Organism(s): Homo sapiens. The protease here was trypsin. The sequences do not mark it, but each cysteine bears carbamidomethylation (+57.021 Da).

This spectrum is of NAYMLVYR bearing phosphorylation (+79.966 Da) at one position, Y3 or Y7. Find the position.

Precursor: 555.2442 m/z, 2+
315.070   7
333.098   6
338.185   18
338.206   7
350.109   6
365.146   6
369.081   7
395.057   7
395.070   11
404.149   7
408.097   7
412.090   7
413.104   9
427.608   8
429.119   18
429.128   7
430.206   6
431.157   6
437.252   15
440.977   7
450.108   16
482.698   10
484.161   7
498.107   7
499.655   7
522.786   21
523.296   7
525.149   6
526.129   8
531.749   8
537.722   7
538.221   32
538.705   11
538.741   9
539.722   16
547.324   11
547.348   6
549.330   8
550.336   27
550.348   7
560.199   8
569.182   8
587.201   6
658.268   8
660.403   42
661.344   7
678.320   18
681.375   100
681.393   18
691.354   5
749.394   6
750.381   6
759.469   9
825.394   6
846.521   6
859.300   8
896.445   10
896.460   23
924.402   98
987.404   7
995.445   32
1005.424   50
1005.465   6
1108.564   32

The site of modification is Y3; the peptide is NAY[Phospho]MLVYR. Evidence: y2 at 338.185, y4 at 550.336 and y5 at 681.375. Fits Y3. Does not fit Y7.

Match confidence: 99%
Peak annotations: 338.185 -> y2 +YR, 437.252 -> y3 +V, 550.336 -> y4 +L, 681.375 -> y5 +M, 924.402 -> y6 +Y[Phospho], 995.445 -> y7 +A, 429.119 -> b3 +NAY[Phospho], 412.090 -> b3-NH3